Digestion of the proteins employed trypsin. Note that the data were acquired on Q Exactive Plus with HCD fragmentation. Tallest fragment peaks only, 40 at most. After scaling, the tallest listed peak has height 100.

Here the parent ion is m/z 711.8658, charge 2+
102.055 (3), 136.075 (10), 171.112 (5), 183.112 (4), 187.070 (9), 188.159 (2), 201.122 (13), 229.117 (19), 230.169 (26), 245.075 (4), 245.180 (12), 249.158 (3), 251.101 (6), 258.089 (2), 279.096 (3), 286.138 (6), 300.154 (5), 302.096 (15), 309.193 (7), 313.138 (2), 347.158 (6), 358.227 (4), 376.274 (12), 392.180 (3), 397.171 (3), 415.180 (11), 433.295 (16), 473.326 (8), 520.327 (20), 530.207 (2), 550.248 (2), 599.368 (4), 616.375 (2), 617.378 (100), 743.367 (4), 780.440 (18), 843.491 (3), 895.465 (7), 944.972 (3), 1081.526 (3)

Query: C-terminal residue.
The residue is lysine (K).

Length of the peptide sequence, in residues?
Length: 11 residues.

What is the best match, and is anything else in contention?
LDLGEDYPSGK(+229.16), 99%

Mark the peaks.
376.274 (y1) | 433.295 (y2) | 520.327 (y3) | 617.378 (y4) | 780.440 (y5) | 895.465 (y6) | 1081.526 (y8) | 229.117 (b2) | 599.368 (y4-H2O) | 201.122 (a2) | 171.112 (internal LG) | 187.070 (internal GE) | 245.075 (internal ED) | 251.101 (internal DY-CO) | 279.096 (internal DY) | 286.138 (internal DLG) | 300.154 (internal LGE) | 302.096 (internal GED) | 415.180 (internal DLGE) | 102.055 (imm E) | 136.075 (imm Y) | 230.169 (cleaved tag)

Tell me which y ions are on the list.
y1, y2, y3, y4, y5, y6 and y8.